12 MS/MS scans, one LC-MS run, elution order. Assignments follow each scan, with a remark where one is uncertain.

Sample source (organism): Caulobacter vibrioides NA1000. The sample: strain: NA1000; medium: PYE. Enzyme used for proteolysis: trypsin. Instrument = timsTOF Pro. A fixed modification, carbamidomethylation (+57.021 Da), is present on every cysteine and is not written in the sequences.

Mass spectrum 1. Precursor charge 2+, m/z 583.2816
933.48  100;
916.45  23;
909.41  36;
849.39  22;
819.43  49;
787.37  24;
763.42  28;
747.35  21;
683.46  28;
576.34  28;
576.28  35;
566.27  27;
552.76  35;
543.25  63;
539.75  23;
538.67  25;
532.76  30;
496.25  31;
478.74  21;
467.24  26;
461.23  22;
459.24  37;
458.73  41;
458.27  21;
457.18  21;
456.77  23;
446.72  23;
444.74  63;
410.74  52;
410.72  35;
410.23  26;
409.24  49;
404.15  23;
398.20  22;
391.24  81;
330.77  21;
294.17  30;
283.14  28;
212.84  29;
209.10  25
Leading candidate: TMNGADGKPFK [very strong, 99%]
Chemical formula: C50H80N14O16S; Cleavages seen: 6 of 10; Protein match: Arginine--tRNA ligase (argS, B8H4W0); Protein's organism: Caulobacter vibrioides
Assigned peaks: y3 at 391.24, y5 at 576.34, y8 at 819.43, y8++ at 410.23, y9 at 933.48, y9++ at 467.24, y10++ at 532.76, b4 at 404.15, y9-NH3 at 916.45, y9-NH3++ at 458.73, b5-H2O at 457.18, internal DGKP at 398.20

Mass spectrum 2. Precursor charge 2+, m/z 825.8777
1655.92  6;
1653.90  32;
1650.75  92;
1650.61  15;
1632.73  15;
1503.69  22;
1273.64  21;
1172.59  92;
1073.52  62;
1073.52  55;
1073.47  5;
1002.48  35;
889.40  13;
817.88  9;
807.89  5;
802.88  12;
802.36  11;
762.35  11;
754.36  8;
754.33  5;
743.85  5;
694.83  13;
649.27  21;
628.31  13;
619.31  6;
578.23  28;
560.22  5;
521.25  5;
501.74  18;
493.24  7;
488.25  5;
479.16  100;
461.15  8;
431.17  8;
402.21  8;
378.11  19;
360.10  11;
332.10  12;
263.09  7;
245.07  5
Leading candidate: SGTRPSESSLAVTDDE [very strong, 99%]
Chemical formula: C65H107N19O31; Cleavages seen: 9 of 15; Protein match: DegP/HtrA-family serine protease (CCNA_02846, A0A0H3CA51); Protein's organism: Caulobacter vibrioides
Assigned peaks: y2 at 263.09, y3 at 378.11, y4 at 479.16, y5 at 578.23, y6 at 649.27, y7 at 762.35, b4 at 402.21, b8 at 802.36, b9 at 889.40, b10 at 1002.48, b10++ at 501.74, b11 at 1073.52, b12 at 1172.59, b13 at 1273.64, b14++ at 694.83, b15 at 1503.69, y2-H2O at 245.07, y3-H2O at 360.10, y4-H2O at 461.15, y5-H2O at 560.22, b13-H2O++ at 628.31, precursor at 1650.75, internal TDD at 332.10, internal VTDD at 431.17

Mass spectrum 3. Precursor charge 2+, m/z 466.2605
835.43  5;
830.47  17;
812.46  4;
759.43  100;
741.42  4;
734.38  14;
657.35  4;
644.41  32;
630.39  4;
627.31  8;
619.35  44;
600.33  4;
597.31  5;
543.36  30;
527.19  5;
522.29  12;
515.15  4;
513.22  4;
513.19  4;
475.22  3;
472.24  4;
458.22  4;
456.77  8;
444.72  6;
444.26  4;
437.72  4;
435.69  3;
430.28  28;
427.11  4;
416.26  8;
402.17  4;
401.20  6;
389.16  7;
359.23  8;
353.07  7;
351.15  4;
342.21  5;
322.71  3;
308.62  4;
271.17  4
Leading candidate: TADTLAALR [very strong, 99%]
Chemical formula: C39H70N12O14; Cleavages seen: 5 of 8; Protein match: Glutamine--fructose-6-phosphate aminotransferase [isomerizing] (glmS, Q9ABV2); Protein's organism: Caulobacter vibrioides
Assigned peaks: y4 at 430.28, y5 at 543.36, y6 at 644.41, y6++ at 322.71, y7 at 759.43, y8 at 830.47, y3-NH3 at 342.21, y7-H2O at 741.42, y8-H2O at 812.46, internal ADTL at 401.20

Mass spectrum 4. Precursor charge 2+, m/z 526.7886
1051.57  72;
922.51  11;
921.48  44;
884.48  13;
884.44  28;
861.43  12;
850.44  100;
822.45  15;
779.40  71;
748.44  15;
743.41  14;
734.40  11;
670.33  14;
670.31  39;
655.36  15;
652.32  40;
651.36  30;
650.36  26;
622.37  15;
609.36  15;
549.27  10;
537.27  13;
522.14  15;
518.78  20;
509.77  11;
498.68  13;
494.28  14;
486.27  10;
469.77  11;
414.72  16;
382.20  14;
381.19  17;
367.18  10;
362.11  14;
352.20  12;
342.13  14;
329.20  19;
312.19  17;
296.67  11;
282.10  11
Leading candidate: TLHQGIEAAL [very strong, 99%]
Chemical formula: C46H77N13O15; Cleavages seen: 6 of 9; Protein match: TonB dependent receptor (CCNA_03615, A0A0H3CDK2); Protein's organism: Caulobacter vibrioides
Assigned peaks: b3 at 352.20, b5 at 537.27, b6 at 650.36, b7 at 779.40, b8 at 850.44, b9 at 921.48

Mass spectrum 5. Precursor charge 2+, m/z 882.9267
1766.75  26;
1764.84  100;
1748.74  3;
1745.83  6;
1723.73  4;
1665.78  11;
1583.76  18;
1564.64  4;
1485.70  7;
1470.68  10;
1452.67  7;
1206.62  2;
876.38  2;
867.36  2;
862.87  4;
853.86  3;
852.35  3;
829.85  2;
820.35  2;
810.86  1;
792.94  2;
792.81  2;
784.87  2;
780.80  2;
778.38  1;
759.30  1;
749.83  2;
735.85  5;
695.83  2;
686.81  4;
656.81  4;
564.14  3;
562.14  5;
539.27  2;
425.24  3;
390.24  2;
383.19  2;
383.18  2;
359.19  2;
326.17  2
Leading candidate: VPLDGGGYTIDHSSAIY [strong, 85%]
Chemical formula: C79H117N19O27; Cleavages seen: 6 of 16; Protein match: SCO1/SenC family protein (CCNA_03618, A0A0H3CC20); Protein's organism: Caulobacter vibrioides
Assigned peaks: y15++ at 784.87, y16 at 1665.78, b4 at 425.24, b13++ at 656.81, b15 at 1470.68, b15++ at 735.85, b16 at 1583.76, b15-H2O at 1452.67, precursor at 1764.84, internal PLD at 326.17, internal SSAI at 359.19, internal PLDG at 383.19

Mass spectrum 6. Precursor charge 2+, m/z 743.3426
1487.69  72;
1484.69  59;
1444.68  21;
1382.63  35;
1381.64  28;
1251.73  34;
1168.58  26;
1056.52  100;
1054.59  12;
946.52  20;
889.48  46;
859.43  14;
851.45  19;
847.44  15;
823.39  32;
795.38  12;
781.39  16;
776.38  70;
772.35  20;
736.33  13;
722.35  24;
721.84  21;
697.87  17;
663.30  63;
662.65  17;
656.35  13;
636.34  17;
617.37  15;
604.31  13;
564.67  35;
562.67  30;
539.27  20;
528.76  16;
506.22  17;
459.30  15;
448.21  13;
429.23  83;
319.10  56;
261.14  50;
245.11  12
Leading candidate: TGCFMLINTGTDR [strong, 90%]
Chemical formula: C61H100N18O21S2; Cleavages seen: 5 of 12; Protein match: Glycerol kinase (glpK, A0A0H3C917); Protein's organism: Caulobacter vibrioides
Assigned peaks: y4 at 448.21, y6 at 663.30, y7 at 776.38, y8 at 889.48, b3 at 319.10, b7 at 823.39

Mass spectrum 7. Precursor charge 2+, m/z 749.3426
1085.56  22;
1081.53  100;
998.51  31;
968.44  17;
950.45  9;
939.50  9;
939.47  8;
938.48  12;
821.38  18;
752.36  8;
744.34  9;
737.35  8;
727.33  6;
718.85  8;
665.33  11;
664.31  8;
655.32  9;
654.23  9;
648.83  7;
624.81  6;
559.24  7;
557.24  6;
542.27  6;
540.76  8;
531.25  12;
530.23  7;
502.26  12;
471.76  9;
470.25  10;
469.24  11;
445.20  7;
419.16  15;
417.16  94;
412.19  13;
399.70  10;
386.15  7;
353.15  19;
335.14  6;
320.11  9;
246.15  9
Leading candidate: KGDGFASASFLPDGE [strong, 85%]
Chemical formula: C66H96N16O24; Cleavages seen: 4 of 14; Protein match: Uncharacterized protein (CCNA_01025, A0A0H3C5A8); Protein's organism: Caulobacter vibrioides
Assigned peaks: y3 at 320.11, y4 at 417.16, b9 at 821.38, b10 at 968.44, b11 at 1081.53, b10-H2O at 950.45

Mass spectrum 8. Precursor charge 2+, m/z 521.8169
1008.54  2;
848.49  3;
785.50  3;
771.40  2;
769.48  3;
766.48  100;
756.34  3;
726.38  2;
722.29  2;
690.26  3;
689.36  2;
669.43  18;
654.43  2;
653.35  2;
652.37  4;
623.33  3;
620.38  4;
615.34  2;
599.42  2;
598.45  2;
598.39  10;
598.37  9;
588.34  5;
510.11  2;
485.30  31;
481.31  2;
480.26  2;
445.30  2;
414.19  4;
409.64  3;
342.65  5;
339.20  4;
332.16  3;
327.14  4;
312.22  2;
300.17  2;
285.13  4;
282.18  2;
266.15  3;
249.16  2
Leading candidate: YLPAIPAGLK [moderate, 75%]
Assigned peaks: y5 at 485.30, y6 at 598.39, y7 at 669.43, y8 at 766.48, a2 at 249.16, internal LPA at 282.18

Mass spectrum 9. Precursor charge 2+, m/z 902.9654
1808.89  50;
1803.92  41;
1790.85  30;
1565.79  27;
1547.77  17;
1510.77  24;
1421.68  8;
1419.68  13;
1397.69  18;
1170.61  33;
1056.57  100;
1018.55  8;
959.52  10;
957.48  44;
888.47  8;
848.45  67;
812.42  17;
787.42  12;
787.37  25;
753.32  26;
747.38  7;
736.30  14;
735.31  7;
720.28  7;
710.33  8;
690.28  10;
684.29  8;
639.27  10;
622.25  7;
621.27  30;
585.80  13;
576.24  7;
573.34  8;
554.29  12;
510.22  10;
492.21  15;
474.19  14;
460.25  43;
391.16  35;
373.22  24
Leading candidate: EKNCAALGIPAGTNIIY [strong, 85%]
Chemical formula: C79H129N21O25S; Cleavages seen: 6 of 16; Protein match: TonB-dependent outer membrane receptor ChvT (chvT, A0A0H3CCA6); Protein's organism: Caulobacter vibrioides
Assigned peaks: y8 at 848.45, y10 at 1018.55, y15 at 1547.77, b7 at 787.37, b9 at 957.48, b14 at 1397.69, b15 at 1510.77, b16++ at 812.42, b11-H2O++ at 554.29, b15-NH3++ at 747.38

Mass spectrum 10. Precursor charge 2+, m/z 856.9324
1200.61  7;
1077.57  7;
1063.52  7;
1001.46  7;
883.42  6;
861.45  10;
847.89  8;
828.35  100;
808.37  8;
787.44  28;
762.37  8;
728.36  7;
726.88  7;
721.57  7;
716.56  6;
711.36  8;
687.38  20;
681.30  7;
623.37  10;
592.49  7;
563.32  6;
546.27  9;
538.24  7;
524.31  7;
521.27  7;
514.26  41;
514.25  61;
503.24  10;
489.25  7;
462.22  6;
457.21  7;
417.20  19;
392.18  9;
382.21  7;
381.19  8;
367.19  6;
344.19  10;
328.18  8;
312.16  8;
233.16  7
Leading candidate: VVPVDIYVPGCPPTAE [moderate, 80%]
Assigned peaks: y4 at 417.20, y5 at 514.25, y8 at 828.35, b6 at 623.37, internal VDI at 328.18, internal PVDIYV at 687.38

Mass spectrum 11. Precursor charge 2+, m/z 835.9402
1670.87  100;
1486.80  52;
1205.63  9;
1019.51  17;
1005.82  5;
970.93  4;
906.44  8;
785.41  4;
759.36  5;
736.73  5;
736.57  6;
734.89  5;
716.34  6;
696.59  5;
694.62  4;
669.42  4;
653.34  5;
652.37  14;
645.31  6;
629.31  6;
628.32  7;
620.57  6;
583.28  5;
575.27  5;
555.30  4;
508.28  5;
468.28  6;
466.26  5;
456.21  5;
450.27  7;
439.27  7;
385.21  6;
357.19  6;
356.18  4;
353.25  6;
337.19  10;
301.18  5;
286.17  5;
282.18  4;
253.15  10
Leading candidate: PSPALSVLFNYAYTK [strong, 90%]
Chemical formula: C80H119N17O22; Cleavages seen: 6 of 14; Protein match: Ferrichrome-iron receptor (CCNA_01856, A0A0H3C999); Protein's organism: Caulobacter vibrioides
Assigned peaks: y5 at 645.31, y6 at 759.36, y7 at 906.44, y8 at 1019.51, y10 at 1205.63, y13 at 1486.80, b5 at 466.26, b7 at 652.37, y13-H2O++ at 734.89, precursor at 1670.87, internal PAL at 282.18, internal PALSV at 468.28

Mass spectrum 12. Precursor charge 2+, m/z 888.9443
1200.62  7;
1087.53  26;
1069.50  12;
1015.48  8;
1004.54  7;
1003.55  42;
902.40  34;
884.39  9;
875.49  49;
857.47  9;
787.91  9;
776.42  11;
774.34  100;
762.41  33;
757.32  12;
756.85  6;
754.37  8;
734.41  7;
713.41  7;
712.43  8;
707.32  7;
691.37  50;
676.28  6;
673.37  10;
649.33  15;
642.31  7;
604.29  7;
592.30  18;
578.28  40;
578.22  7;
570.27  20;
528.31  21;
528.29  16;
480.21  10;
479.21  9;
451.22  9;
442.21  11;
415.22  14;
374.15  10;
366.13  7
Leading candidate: YSDLVIALQPVMNQAD [very strong, 99%]
Chemical formula: C78H125N19O26S; Cleavages seen: 8 of 15; Protein match: Uncharacterized protein (CCNA_01505, A0A0H3C6S9); Protein's organism: Caulobacter vibrioides
Assigned peaks: y5 at 578.22, y7 at 774.34, y8 at 902.40, y9 at 1015.48, b3 at 366.13, b4 at 479.21, b5 at 578.28, b6 at 691.37, b7 at 762.41, b8 at 875.49, b9 at 1003.55, y7-NH3 at 757.32, y8-H2O at 884.39, y10-NH3 at 1069.50, b8-H2O at 857.47, a4 at 451.22, a7 at 734.41, internal SDLV at 415.22, internal PVMN at 442.21, internal PVMNQ at 570.27